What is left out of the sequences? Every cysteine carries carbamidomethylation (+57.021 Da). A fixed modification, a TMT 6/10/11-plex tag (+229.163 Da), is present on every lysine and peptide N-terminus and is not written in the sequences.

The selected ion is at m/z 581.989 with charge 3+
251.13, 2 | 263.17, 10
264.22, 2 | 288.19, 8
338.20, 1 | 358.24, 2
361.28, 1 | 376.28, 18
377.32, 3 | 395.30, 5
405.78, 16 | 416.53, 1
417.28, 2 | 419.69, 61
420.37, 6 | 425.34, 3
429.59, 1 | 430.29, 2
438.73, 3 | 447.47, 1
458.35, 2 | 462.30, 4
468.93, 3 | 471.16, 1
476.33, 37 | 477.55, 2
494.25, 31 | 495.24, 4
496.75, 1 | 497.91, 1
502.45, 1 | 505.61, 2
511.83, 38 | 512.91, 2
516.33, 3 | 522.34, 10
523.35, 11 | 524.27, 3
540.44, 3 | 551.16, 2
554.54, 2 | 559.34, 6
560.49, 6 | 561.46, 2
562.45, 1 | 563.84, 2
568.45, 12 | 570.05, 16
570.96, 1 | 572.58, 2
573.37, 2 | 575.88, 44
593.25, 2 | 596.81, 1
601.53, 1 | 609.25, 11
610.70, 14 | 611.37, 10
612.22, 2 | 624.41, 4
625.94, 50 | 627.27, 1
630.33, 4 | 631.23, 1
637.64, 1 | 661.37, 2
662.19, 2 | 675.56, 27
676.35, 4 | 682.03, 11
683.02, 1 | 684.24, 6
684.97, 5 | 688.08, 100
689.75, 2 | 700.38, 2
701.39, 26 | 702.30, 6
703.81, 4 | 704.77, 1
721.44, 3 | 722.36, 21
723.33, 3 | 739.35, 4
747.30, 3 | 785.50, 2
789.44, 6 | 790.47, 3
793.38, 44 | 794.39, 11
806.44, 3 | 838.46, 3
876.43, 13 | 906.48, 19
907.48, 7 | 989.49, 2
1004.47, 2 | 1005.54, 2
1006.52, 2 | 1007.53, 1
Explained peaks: 395.30 y3 +GYR | 494.25 y4 +V | 609.25 y5 +D | 722.36 y6 +I | 793.38 y7 +A | 906.48 y8 +L | 522.34 y9++ +H | 559.34 b3 +SLE | 630.33 b4 +A | 701.39 b5 +A | 838.46 b6 +H | 419.69 b6++ | 476.33 b7++ +L | 511.83 b8++ +A | 568.45 b9++ +I | 625.94 b10++ +D | 675.56 b11++ +V | 575.88 p-H2O+++ | 495.24 y4 isotope | 631.23 b4 isotope | 702.30 b5 isotope | 723.33 y6 isotope | 794.39 y7 isotope | 907.48 y8 isotope
Hits:
1. SLEAAHLAIDVGYR (prob. 99%)
Molecular formula: C75[13C]4H127N20[15N]O23
Intensity explained: 56%
Cleavages seen: 9 of 13
Measured neutral mass: 1742.945 Da

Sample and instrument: In terms of species, the sample is from Rattus norvegicus. Sample details: strain: Han Wistar (RjHan:WI); time: 12 weeks on diet; diet: CDAA and CSAA animals mixed in one TMT plex. For digestion, trypsin was used. Instrument: Orbitrap Fusion Lumos; fragmentation: CID. Fragment masses are of low resolution, good to about 0.5 m/z.